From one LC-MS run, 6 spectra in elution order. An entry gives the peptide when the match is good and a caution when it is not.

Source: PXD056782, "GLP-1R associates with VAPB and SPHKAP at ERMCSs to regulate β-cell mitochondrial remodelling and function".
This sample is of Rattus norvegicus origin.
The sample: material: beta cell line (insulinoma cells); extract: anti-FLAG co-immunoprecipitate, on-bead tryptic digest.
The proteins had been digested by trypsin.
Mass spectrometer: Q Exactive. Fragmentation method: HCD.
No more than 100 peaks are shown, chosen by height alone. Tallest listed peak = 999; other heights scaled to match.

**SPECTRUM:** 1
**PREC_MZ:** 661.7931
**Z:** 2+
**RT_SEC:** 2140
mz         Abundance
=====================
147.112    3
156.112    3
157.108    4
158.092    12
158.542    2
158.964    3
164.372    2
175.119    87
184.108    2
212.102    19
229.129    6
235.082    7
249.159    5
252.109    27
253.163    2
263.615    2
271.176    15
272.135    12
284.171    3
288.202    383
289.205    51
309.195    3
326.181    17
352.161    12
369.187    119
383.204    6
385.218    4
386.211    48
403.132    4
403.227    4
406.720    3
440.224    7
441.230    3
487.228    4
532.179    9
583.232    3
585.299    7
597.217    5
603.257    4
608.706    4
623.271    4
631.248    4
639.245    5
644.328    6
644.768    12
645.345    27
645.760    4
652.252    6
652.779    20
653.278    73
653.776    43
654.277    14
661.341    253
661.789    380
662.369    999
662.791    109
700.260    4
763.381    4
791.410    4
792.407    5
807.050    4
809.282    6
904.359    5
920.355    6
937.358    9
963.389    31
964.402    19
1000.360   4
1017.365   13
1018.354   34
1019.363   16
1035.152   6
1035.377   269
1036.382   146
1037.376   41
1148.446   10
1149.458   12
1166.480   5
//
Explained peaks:
y1: 175.119
y2: 288.202
y3: 403.227
y6: 791.410
b2: 252.109
b3: 403.132
b4: 532.179
b7: 920.355
b8: 1035.377
b9: 1148.446
y1-18: 157.108
y1-17: 158.092
y2-17: 271.176
y3-18: 385.218
y5-17: 645.345
b2-17: 235.082
b8-18: 1017.365
b8-17: 1018.354
p-18^2: 652.779
p-17^2: 653.278
p^2: 661.789
y2 13C: 289.205
p-17^2 13C: 653.776
p-17^2 13C2: 654.277
b8-17 13C: 1019.363
b8 13C: 1036.382
b9 13C: 1149.458
Suggested sequence: NHEEEMKDLR and a sodium ion in place of a proton (+21.982 Da), position not fixed by the fragments
Reliability: fairly high
Taxon: Homo sapiens

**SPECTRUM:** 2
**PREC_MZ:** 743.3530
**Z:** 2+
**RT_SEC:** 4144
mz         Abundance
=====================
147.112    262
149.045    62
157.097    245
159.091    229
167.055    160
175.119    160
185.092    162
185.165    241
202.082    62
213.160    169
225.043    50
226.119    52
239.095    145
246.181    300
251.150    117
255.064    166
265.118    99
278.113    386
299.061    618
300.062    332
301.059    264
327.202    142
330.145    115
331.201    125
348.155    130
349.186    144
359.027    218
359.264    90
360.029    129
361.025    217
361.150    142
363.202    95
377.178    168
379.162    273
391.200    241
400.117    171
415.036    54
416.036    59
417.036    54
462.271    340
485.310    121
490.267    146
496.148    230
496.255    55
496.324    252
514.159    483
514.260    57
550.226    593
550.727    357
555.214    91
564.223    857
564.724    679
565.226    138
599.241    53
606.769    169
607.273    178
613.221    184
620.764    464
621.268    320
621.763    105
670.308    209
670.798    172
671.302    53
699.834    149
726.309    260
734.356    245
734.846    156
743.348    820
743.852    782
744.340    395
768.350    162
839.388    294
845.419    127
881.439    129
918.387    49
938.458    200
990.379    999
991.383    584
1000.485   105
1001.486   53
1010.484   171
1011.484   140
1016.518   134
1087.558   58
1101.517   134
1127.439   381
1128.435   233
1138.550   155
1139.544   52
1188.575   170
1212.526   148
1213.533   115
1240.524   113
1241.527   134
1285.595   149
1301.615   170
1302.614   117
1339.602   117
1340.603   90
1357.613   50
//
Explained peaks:
y1: 147.112
y2: 246.181
y3: 359.264
y4: 496.324
y8: 1010.484
y9: 1138.550
y10: 1301.615
y11^2: 699.834
b2: 185.092
b3: 348.155
b8: 990.379
b9: 1127.439
b9^2: 564.223
b10: 1240.524
b10^2: 620.764
b11: 1339.602
b3-18: 330.145
b9-18^2: 555.214
a2: 157.097
a10: 1212.526
p-17^2: 734.846
p^2: 743.348
b9^2 13C: 564.724
b9^2 13C2: 565.226
b10^2 13C: 621.268
p^2 13C: 743.852
b8 13C: 991.383
y8 13C: 1011.484
b9 13C: 1128.435
y9 13C: 1139.544
a10 13C: 1213.533
b10 13C: 1241.527
y10 13C: 1302.614
b11 13C: 1340.603
Suggested sequence: SPYQEFTDHLVK, carrying a sodium ion in place of a proton (+21.982 Da) at an undetermined site
Reliability: fairly high

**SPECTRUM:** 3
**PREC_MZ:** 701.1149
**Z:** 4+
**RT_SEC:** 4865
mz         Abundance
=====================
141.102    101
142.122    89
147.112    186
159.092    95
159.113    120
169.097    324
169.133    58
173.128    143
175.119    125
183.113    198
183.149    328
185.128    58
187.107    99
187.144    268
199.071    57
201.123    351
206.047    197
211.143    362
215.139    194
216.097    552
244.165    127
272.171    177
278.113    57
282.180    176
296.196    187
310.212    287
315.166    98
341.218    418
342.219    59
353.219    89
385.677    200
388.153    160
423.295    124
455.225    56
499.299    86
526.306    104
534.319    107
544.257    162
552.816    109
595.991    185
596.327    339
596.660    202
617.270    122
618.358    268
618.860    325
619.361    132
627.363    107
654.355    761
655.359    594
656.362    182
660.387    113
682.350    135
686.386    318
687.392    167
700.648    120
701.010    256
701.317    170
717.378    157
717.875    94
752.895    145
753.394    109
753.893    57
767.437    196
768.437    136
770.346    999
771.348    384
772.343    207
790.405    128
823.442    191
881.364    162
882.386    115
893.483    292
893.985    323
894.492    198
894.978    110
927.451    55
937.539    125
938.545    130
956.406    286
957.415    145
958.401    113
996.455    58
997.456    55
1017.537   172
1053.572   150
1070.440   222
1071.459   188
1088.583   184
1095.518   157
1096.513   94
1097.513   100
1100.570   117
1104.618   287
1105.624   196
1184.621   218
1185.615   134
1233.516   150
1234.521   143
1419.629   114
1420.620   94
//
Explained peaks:
y1: 147.112
y4: 544.257
y6: 770.346
y6^2: 385.677
y8: 956.406
y9: 1070.440
y10: 1233.516
y10^2: 617.270
y12: 1419.629
b2: 215.139
y7-18: 881.364
a2: 187.144
y6 13C: 771.348
y8 13C: 957.415
y10 13C: 1234.521
y12 13C: 1420.620
Suggested sequence: LTPLVLKPFANSVSVYNGEPEHMEK via the M+2 peak
Reliability: medium
Lower-ranked matches: LTPLVLKPFAN(deam)SVSVYNGEPEHMEK via the M+1 peak (very low)

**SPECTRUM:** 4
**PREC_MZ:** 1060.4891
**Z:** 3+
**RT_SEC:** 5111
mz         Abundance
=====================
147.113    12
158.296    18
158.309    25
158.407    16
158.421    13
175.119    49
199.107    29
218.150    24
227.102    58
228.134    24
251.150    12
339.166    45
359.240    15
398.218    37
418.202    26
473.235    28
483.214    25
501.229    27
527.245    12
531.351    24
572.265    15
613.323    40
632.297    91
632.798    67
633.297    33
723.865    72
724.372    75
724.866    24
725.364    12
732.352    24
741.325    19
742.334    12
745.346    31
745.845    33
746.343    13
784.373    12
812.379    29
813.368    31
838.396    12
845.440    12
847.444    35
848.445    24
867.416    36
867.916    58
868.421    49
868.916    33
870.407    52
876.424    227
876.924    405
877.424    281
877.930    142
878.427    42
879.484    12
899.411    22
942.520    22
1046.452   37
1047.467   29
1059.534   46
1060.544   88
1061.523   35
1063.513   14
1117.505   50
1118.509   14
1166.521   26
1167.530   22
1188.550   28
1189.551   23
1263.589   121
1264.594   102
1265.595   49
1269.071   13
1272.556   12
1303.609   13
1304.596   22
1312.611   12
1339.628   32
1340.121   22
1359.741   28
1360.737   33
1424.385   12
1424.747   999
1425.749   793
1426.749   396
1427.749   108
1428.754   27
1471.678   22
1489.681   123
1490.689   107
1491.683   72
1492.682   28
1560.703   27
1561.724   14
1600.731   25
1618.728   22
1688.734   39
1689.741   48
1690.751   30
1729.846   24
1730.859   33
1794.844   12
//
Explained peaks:
y1: 147.113
y2: 218.150
y5: 531.351
y8: 847.444
y10: 1063.513
y11: 1166.521
y12: 1263.589
y12^2: 632.297
y14: 1489.681
y14^2: 745.346
y15: 1560.703
y17: 1794.844
y26^2: 1303.609
b6: 501.229
b7: 572.265
b15: 1312.611
y9-17^2: 473.235
y14-18: 1471.678
b6-18: 483.214
y12^2 13C: 632.798
y12^2 13C2: 633.297
y14^2 13C: 745.845
y14^2 13C2: 746.343
y8 13C: 848.445
y11 13C: 1167.530
y12 13C: 1264.594
y12 13C2: 1265.595
y14 13C: 1490.689
y14 13C2: 1491.683
y14 13C3: 1492.682
Suggested sequence: ASDGGLAAGSSAMHVASFAPEPCTDNSDSLIAK via the M+2 peak
Reliability: fairly high
PTMs: none
Calculated monoisotopic mass: 3176.4390 Da
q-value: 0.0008
Taxon: Rattus norvegicus

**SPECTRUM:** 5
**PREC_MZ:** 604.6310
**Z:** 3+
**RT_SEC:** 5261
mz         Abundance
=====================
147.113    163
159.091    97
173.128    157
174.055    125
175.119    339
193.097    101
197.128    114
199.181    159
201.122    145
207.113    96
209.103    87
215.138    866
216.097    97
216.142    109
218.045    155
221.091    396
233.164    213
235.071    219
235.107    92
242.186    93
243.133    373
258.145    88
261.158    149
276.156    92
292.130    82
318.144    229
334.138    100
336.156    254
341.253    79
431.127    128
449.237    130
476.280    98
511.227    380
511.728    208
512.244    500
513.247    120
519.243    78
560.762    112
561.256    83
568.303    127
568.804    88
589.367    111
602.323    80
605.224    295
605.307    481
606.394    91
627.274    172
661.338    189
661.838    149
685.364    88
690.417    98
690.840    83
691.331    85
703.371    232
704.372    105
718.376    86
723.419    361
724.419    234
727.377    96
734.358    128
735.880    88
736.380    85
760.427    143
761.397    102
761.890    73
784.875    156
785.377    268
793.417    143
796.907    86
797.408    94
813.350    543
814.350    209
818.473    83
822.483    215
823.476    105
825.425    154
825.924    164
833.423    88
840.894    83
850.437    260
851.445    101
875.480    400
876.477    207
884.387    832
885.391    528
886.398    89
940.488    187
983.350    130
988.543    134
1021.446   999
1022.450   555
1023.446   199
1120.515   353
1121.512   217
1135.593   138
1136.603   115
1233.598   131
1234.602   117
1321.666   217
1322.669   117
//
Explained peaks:
y1: 175.119
y4: 512.244
y5: 627.274
y6: 813.350
y7: 884.387
y8: 1021.446
y8^2: 511.227
y9: 1120.515
y9^2: 560.762
y10: 1233.598
y11^2: 690.840
y12^2: 734.358
y13^2: 784.875
b2: 243.133
y14-17^2: 840.894
a2: 215.138
TSF-18 internal: 318.144
TSF internal: 336.156
TSFL internal: 449.237
imm. W: 159.091
a2 13C: 216.142
y8^2 13C: 511.728
y4 13C: 513.247
y13^2 13C: 785.377
y6 13C: 814.350
y7 13C: 885.391
y7 13C2: 886.398
y8 13C: 1022.450
y8 13C2: 1023.446
y9 13C: 1121.512
y10 13C: 1234.602
Suggested sequence: LETSFLVHAWDSSYR via the M+1 peak
Reliability: high
PTMs: none
Calculated monoisotopic mass: 1809.8686 Da
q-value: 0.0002
Taxon: Rattus norvegicus

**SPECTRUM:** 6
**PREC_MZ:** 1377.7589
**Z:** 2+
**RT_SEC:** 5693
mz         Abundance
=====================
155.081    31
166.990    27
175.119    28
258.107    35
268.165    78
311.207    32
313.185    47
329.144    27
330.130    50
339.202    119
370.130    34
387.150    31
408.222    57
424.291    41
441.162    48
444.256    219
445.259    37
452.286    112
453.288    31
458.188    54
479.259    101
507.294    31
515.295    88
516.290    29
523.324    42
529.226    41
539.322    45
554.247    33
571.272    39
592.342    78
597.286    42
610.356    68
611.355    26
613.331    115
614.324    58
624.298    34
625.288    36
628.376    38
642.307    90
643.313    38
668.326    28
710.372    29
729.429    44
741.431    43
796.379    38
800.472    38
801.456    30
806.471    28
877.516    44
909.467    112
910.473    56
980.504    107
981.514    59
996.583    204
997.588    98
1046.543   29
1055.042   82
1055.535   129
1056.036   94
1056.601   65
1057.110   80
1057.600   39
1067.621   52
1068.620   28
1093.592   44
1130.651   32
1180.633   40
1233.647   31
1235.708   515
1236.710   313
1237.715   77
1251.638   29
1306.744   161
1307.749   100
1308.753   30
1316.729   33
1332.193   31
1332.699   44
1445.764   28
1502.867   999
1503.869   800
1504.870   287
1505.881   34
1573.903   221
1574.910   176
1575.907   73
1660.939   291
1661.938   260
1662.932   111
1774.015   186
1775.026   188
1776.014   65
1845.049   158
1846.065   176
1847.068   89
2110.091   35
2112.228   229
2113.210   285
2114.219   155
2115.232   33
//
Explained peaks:
y1: 175.119
y4: 444.256
y5: 515.295
y6: 628.376
y7: 729.429
y8: 800.472
y10: 996.583
y11: 1067.621
y13: 1235.708
y14: 1306.744
y16: 1502.867
y17: 1573.903
y18: 1660.939
y19: 1774.015
y20: 1845.049
y23: 2112.228
y23^2: 1056.601
b3: 313.185
b5: 571.272
b6: 642.307
b8: 796.379
b9: 909.467
b10: 980.504
b11: 1093.592
b12: 1180.633
b5-17: 554.247
b6-18: 624.298
b6-17: 625.288
b13-18: 1233.647
PG internal: 155.081
QE internal: 258.107
PGL internal: 268.165
AQE internal: 329.144
EEA internal: 330.130
APGL internal: 339.202
QEE internal: 387.150
PGLAL internal: 452.286
AQEE internal: 458.188
PVAPAA internal: 507.294
PGLALS internal: 539.322
y4 13C: 445.259
PGLAL internal 13C: 453.288
b6 13C: 643.313
b9 13C: 910.473
b10 13C: 981.514
y10 13C: 997.588
y23^2 13C: 1057.110
y11 13C: 1068.620
y13 13C: 1236.710
y13 13C2: 1237.715
y14 13C: 1307.749
y14 13C2: 1308.753
y16 13C: 1503.869
y16 13C2: 1504.870
y16 13C3: 1505.881
y17 13C: 1574.910
y17 13C2: 1575.907
y18 13C: 1661.938
y18 13C2: 1662.932
y19 13C: 1775.026
y19 13C2: 1776.014
y20 13C: 1846.065
y20 13C2: 1847.068
Suggested sequence: LAQEEAPGLALSAPVAPAAPVATLAPATR via the M+1 peak
Reliability: high
PTMs: none
Calculated monoisotopic mass: 2752.5123 Da
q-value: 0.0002
Taxon: Rattus norvegicus